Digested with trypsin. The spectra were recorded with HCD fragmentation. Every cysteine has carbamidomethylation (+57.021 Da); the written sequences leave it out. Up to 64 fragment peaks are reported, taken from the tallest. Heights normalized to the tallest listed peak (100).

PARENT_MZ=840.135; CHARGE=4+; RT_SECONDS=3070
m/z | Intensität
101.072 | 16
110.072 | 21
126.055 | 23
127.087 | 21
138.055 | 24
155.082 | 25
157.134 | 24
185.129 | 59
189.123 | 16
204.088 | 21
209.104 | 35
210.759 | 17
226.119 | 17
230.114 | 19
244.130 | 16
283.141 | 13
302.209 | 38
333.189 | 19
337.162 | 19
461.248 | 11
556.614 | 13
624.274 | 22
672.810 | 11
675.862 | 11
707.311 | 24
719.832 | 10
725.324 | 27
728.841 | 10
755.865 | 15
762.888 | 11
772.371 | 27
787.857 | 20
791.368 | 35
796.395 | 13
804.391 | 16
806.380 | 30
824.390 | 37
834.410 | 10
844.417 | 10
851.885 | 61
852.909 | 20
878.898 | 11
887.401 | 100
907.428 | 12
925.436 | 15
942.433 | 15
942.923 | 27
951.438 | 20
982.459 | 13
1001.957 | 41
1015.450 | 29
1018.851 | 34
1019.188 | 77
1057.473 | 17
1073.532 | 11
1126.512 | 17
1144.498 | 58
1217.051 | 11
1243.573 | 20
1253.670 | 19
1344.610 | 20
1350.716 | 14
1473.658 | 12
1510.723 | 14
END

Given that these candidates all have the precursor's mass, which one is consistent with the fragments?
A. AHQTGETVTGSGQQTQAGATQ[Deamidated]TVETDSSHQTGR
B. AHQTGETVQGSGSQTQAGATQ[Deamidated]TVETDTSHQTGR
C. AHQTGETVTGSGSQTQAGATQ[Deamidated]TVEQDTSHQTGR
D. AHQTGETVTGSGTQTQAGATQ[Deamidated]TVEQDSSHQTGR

Answer: D
How many b and y ions does each candidate match? 14 for A, 7 for B, 11 for C and 24 for D.

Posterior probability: 0.99
Annotated peaks:
333.189: y3
461.248: y4
772.371: y7
887.401: y8
1015.450: y9
1144.498: y10
1243.573: y11
1344.610: y12
672.810: y12^2
1473.658: y13
787.857: y14^2
851.885: y16^2
951.438: y18^2
1001.957: y19^2
1217.051: y24^2
209.104: b2
337.162: b3
624.274: b6
725.324: b7
824.390: b8
925.436: b9
982.459: b10
1126.512: b12
728.841: b15^2
878.898: y17-NH3^2
942.433: y18-H2O^2
1057.473: y20-NH3^2
707.311: b7-H2O
806.380: b8-H2O
907.428: b9-H2O
719.832: b15-H2O^2
796.395: a8
230.114: int(QT)
101.072: immonium Q
110.072: immonium H